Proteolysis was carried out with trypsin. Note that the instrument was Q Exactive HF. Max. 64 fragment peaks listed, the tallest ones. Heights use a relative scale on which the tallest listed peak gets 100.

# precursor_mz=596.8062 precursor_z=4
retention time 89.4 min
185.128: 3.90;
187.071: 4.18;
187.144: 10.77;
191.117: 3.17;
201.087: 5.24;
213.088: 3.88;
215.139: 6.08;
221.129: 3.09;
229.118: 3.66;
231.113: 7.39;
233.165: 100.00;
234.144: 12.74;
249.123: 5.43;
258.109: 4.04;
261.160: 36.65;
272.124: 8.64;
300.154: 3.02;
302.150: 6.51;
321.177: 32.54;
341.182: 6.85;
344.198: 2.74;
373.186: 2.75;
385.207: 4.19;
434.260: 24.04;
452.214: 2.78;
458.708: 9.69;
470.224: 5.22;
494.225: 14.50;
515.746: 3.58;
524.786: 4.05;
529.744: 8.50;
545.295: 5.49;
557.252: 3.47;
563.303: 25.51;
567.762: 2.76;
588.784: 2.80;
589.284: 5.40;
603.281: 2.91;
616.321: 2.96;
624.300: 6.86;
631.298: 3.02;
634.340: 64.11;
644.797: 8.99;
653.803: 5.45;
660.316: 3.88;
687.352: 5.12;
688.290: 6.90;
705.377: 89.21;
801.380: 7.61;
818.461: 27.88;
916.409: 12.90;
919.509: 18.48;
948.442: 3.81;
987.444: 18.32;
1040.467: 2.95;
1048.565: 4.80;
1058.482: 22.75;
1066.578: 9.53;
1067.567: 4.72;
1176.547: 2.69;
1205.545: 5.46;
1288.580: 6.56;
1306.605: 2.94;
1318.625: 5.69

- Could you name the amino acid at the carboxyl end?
  Residue: lysine (K).

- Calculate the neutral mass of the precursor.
  2383.196 Da, the result of (m/z minus 1.00728) times 4.

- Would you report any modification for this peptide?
  Modifications to report: none.

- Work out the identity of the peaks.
  234.144 (y(2)), 321.177 (y(3)), 434.260 (y(4)), 563.303 (y(5)), 634.340 (y(6)), 705.377 (y(7)), 818.461 (y(8)), 919.509 (y(9)), 1066.578 (y(10)), 261.160 (b(2)), 948.442 (b(8)), 588.784 (b(10)++), 624.300 (b(11)++), 1318.625 (b(12)), 545.295 (y(5)-H2O), 1048.565 (y(10)-H2O), 524.786 (y(10)-H2O++), 233.165 (a(2)), 185.128 (LA internal), 187.071 (DA internal), 187.144 (TL-CO internal), 201.087 (AE internal), 213.088 (PD internal), 215.139 (TL internal), 221.129 (FT-CO internal), 229.118 (LD internal), 231.113 (FT-H2O internal), 249.123 (FT internal), 258.109 (DAA internal), 272.124 (AAE internal), 300.154 (LDA internal), 341.182 (PDK internal), 385.207 (LAAE internal), 470.224 (PDKE internal), 557.252 (PDKES internal)

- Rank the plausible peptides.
  LFPDKESMLDAAFTLAAEISSK (confidence 0.99)

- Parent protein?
  Delta(3,5)-Delta(2,4)-dienoyl-CoA isomerase, mitochondrial (ECH1, A0A3Q1LZE5), residues 310 to 331; the same sequence is also encoded elsewhere (other genes: 1).